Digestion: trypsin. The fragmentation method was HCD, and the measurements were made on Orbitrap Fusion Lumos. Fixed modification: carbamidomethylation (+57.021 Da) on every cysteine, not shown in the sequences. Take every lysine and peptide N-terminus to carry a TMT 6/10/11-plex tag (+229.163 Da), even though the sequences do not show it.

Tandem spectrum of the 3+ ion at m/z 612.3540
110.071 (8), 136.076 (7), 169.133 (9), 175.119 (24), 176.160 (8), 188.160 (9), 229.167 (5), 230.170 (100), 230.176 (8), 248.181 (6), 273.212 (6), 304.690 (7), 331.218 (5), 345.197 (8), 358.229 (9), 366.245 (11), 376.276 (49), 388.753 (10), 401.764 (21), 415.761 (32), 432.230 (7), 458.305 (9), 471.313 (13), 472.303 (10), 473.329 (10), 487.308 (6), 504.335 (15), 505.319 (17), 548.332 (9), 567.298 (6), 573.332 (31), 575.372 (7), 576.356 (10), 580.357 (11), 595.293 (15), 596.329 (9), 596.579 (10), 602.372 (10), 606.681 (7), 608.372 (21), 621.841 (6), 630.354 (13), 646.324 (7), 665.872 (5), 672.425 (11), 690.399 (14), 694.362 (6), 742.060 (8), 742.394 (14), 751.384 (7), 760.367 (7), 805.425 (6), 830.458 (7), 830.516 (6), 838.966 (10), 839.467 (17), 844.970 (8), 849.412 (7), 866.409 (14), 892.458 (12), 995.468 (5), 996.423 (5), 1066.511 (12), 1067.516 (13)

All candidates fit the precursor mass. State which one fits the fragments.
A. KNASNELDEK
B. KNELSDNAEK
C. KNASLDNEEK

B. The counts of b and y ions that match are 3 for A, 12 for B and 3 for C.

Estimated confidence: 99%
Peak assignments: 376.276 (y1 +K), 505.319 (y2 +E), 576.356 (y3 +A), 690.399 (y4 +N), 805.425 (y5 +D), 892.458 (y6 +S), 830.516 (b3 +KNE), 415.761 (b3++), 472.303 (b4++ +L), 573.332 (b6++ +SD), 630.354 (b7++ +N), 665.872 (b8++ +A), 487.308 (y2-H2O), 621.841 (b7-NH3++), 606.681 (precursor-NH3+++), 230.170 (whole tag)